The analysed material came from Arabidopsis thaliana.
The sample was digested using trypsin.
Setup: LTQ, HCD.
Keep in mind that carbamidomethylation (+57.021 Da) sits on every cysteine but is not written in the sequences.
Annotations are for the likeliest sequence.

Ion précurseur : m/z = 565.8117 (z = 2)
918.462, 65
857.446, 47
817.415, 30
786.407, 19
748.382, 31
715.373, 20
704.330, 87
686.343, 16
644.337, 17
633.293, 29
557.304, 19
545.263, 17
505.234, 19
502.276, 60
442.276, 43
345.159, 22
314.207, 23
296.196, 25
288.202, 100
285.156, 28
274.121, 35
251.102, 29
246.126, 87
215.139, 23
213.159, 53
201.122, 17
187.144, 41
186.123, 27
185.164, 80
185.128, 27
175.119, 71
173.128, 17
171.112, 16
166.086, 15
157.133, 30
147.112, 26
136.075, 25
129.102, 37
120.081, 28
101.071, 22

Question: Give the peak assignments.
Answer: imm Q at 101.071, y(1) at 175.119, a(2) at 185.164, b(2) at 213.159, b(3)-H2O at 296.196, b(3) at 314.207, y(4) at 505.234, y(5) at 633.293, y(6) at 704.330, y(7) at 817.415, y(8) at 918.462

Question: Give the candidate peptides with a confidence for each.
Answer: VLTIAQSQDR
Certainty: 99%

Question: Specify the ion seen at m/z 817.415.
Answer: The identity of the m/z 817.415 peak is y(7): the last 7 residues (IAQSQDR), charge 1+.

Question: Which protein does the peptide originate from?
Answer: SCY1-like protein 2 B (SCYL2B, Q9C9H8), residues 410 to 419 (other genes whose proteins hold it: 4).